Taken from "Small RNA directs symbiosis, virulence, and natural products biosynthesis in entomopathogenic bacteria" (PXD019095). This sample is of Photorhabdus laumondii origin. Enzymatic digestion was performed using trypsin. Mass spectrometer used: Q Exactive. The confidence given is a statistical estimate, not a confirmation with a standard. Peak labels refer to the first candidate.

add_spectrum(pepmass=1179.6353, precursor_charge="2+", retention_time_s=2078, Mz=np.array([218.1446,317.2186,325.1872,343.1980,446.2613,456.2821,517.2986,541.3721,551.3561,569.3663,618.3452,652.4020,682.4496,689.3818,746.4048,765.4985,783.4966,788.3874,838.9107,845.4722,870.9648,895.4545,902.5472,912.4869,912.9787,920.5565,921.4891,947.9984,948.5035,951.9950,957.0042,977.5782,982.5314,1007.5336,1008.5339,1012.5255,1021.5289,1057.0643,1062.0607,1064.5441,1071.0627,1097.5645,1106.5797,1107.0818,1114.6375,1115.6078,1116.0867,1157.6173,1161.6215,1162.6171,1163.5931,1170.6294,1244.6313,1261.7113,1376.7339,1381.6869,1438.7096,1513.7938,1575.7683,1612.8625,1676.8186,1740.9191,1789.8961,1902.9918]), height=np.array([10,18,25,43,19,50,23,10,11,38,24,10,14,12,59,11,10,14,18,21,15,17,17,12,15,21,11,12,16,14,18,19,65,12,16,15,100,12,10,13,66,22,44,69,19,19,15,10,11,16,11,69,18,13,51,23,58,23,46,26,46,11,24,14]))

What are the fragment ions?
317.22,y3 +VAK
446.26,y4 +E
517.30,y5 +A
618.35,y6 +T
689.38,y7 +A
746.40,y8 +G
845.47,y9 +V
982.53,y10 +H
1097.56,y11 +D
1244.63,y12 +F
1381.69,y13 +H
1438.71,y14 +G
1575.77,y15 +H
788.39,y15^2
1676.82,y16 +T
838.91,y16^2
1789.90,y17 +L
895.45,y17^2
1902.99,y18 +L
952.00,y18^2
1008.53,y19^2 +I
343.20,b3 +LTQ
456.28,b4 +I
569.37,b5 +L
682.45,b6 +L
783.50,b7 +T
920.56,b8 +H
977.58,b9 +G
1114.64,b10 +H
1261.71,b11 +F
1376.73,b12 +D
1513.79,b13 +H
1612.86,b14 +V
1740.92,b16 +GA
870.96,b16^2
921.49,b17^2 +T
957.00,b18^2 +A
1021.53,b19^2 +E
1071.06,b20^2 +V
1106.58,b21^2 +A
325.19,b3-H2O
551.36,b5-H2O
902.55,b8-H2O
912.49,b17-H2O^2
912.98,b17-NH3^2
948.00,b18-H2O^2
1012.53,b19-H2O^2
1062.06,b20-H2O^2
541.37,a5
1170.63,prec-H2O^2
948.50,b18-H2O^2 13C
1107.08,b21^2 13C

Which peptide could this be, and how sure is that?
LTQILLTHGHFDHVGATAEVAK (confidence 0.99)